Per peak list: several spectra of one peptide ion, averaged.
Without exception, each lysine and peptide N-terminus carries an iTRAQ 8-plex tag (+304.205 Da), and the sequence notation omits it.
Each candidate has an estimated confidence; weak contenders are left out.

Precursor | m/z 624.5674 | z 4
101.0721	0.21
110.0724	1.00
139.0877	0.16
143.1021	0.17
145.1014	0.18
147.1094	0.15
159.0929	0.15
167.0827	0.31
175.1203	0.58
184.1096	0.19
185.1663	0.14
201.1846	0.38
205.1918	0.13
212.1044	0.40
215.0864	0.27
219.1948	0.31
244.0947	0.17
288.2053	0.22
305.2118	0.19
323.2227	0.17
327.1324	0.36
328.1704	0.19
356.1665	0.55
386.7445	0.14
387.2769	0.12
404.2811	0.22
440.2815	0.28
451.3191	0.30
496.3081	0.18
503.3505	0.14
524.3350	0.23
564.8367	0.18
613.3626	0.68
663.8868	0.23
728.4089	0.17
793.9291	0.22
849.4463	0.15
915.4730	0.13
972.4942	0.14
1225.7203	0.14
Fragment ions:
| m/z | ion |
|---|---|
| 175.12 | y1 |
| 288.21 | y2 |
| 387.28 | y3 |
| 524.34 | y4 |
| 327.13 | internal PND |
| 101.07 | Imm-Q |
| 110.07 | Imm-H |
| 305.21 | intact tag |
Best match: C[+39.9949]VIVPNDQMETPHYHVLR 60%

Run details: The sample analysed here came from Escherichia coli. Fragmentation method: HCD.